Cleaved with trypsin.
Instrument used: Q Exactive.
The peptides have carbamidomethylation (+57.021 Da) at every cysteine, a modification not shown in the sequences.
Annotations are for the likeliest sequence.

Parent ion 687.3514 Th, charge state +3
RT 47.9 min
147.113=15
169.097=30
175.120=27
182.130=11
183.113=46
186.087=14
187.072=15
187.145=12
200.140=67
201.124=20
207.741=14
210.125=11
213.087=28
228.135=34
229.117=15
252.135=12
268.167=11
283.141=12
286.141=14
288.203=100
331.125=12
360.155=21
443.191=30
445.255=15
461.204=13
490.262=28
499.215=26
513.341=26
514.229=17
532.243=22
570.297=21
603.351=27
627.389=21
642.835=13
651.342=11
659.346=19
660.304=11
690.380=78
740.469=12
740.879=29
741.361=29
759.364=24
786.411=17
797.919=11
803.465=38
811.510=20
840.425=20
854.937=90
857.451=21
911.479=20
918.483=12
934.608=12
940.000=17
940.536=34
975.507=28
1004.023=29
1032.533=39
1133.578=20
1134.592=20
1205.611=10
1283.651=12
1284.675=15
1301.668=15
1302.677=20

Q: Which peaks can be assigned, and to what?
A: 169.097: int AP, 175.120: y1, 183.113: int LS-H2O, 200.140: a2, 201.124: int LS, 210.125: b2-H2O, 213.087: int PD, 228.135: b2, 229.117: int DL, 286.141: int GDL, 288.203: y2, 331.125: int TGGD, 360.155: int PDF, 461.204: int PDFT, 490.262: y4, 499.215: int PATGGD, 532.243: int PDFTA, 603.351: y5, 642.835: y13-NH3++, 651.342: y13++, 690.380: y6, 741.361: b7-H2O, 759.364: b7, 803.465: y7, 918.483: y8, 975.507: y9, 1032.533: y10, 1133.578: y11, 1283.651: y13-H2O, 1301.668: y13, 1302.677: y13 isotope

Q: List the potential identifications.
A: QVPDFTAPATGGDLSLSDLR
Certainty: 99%

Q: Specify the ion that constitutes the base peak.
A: The peak at m/z 288.203 is assigned to y2, which represents the last 2 residues (LR), charge 1+.

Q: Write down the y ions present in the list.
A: y1, y2, y4, y5, y6, y7, y8, y9, y10, y11 and y13.

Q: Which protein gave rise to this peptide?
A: thioredoxin-dependent peroxiredoxin (BW685_05025, A0A118HUF7, Burkholderia ubonensis), residues 8 to 27 (not unique: other genes encoding it, 1).

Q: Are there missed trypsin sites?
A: There are none.